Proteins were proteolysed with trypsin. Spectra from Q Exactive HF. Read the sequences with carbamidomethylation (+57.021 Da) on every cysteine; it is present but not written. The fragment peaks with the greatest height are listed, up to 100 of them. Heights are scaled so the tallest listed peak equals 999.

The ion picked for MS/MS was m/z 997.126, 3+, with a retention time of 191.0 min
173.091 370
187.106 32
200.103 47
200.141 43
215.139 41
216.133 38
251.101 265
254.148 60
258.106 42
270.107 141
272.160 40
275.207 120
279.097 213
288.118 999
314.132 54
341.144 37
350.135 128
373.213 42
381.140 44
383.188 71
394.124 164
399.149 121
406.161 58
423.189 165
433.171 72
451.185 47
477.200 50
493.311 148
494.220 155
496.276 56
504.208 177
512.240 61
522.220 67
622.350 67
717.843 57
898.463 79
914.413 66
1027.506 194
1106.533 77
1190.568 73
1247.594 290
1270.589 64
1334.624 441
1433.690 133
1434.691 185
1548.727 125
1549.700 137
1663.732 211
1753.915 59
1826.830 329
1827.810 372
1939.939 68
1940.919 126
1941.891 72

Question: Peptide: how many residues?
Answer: Its length is 26 residues.

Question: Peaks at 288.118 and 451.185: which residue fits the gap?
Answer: Spacing 163.067 -> tyrosine (Y), residue mass 163.063.

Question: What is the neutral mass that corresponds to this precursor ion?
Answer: 2988.356 Da. Working: subtract the proton mass 1.00728 from the m/z, then multiply by 3.

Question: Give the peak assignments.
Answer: 173.091 = b2, 187.106 = VS internal, 200.103 = AQ internal, 200.141 = AK internal, 215.139 = TL internal, 251.101 = DY-CO internal, 254.148 = GTL-H2O internal, 258.106 = QE internal, 270.107 = b3-H2O, 272.160 = GTL internal, 275.207 = y2, 279.097 = DY internal, 288.118 = b3, 350.135 = ADY internal, 394.124 = YDD internal, 406.161 = EFE internal, 423.189 = a4, 433.171 = b4-H2O, 451.185 = b4, 477.200 = EEFA internal, 493.311 = y4, 494.220 = a5, 504.208 = b5-H2O, 522.220 = b5, 622.350 = y5, 898.463 = y7, 1027.506 = y8, 1190.568 = y9, 1247.594 = y10, 1334.624 = y11, 1433.690 = y12, 1434.691 = y12 iso1, 1548.727 = y13, 1663.732 = y14

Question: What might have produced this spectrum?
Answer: TADYAQEGTLIYDDVSGYEFEEFAKK (confident)

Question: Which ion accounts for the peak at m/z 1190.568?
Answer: The m/z 1190.568 peak is y9, meaning the last 9 residues (YEFEEFAKK), charge 1+.